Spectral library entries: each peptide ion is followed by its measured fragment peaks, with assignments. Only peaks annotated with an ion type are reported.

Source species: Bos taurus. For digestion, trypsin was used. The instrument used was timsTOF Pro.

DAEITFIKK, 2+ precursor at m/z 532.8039
275.210 : 65 <y2>
288.123 : 32 <a3>
309.704 : 22 <y5-H2O^2+>
316.117 : 369 <b3>
362.208 : 32 <int(ITF)>
388.290 : 64 <y3>
401.202 : 31 <a4>
429.206 : 29 <b4>
430.767 : 276 <y7-H2O^2+>
439.772 : 189 <y7^2+>
475.289 : 134 <y8^2+>
491.255 : 30 <int(EITF)>
523.801 : 89 <p-H2O^2+>
524.292 : 69 <p-NH3^2+>
530.248 : 63 <b5>
535.363 : 213 <y4>
636.408 : 1000 <y5>
659.309 : 37 <b6-H2O>
677.324 : 30 <b6>
749.492 : 731 <y6>
790.401 : 52 <b7>
860.516 : 30 <y7-H2O>
878.533 : 539 <y7>
Match confidence: very high, 99%

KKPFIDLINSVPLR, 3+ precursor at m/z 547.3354
343.199 : 87 <y6^2+>
365.220 : 144 <b6^2+>
368.234 : 173 <y3-NH3>
385.261 : 289 <y3>
399.748 : 498 <y7^2+>
421.766 : 209 <b7^2+>
478.297 : 112 <b8^2+>
484.325 : 217 <y4>
535.327 : 206 <b9^2+>
541.655 : 188 <p-NH3^3+>
561.333 : 33 <y10-H2O^2+>
571.362 : 195 <y5>
578.832 : 76 <b10^2+>
586.329 : 72 <int(PFIDL)>
667.388 : 47 <y6-H2O>
668.359 : 33 <y6-NH3>
685.406 : 1000 <y6>
699.415 : 43 <int(PFIDLI)>
729.425 : 97 <b6>
756.463 : 119 <y13^2+>
798.490 : 36 <y7>
814.521 : 83 <a7>
842.512 : 444 <b7>
911.556 : 141 <y8>
955.587 : 36 <b8>
1138.683 : 69 <b10-H2O>
Match confidence: very high, 98%